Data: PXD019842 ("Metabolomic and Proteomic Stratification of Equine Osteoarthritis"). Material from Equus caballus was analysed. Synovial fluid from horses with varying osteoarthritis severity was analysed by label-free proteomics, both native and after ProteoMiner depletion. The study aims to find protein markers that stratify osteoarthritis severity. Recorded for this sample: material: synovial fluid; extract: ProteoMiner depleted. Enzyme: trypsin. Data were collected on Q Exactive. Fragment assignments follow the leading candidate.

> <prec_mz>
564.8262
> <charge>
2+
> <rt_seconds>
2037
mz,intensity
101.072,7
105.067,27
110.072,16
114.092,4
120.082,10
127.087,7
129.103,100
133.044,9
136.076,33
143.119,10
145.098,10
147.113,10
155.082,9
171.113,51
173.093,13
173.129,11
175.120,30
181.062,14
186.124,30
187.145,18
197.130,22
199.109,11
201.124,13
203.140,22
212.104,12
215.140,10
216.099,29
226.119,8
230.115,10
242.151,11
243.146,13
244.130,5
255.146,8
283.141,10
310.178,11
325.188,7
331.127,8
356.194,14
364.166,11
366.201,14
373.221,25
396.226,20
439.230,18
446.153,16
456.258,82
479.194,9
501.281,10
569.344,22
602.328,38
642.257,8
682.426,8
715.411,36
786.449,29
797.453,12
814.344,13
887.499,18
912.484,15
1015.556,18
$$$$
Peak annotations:
m/z 175.120: y1 +R
m/z 373.221: y3 +PT
m/z 501.281: y4 +Q
m/z 602.328: y5 +T
m/z 715.411: y6 +L
m/z 786.449: y7 +A
m/z 887.499: y8 +T
m/z 1015.556: y10 +GA
m/z 171.113: b2 +LG
m/z 242.151: b3 +A
m/z 356.194: y3-NH3
m/z 325.188: b4-H2O
m/z 396.226: b5-H2O
m/z 143.119: a2
m/z 212.104: int(GAT-H2O)
m/z 226.119: int(ATA-H2O)
m/z 230.115: int(GAT)
m/z 244.130: int(ATA)
m/z 101.072: Imm-Q
Call: LGATALTQPTR (prob. 99%)
Calculated monoisotopic mass: 1127.6299 Da; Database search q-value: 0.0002; Source protein: Collagen alpha-1(XVI) chain (COL16A1, A0A9L0REK1); Residues: 101-111; Taxon: Equus caballus; Measured neutral mass: 1127.638 Da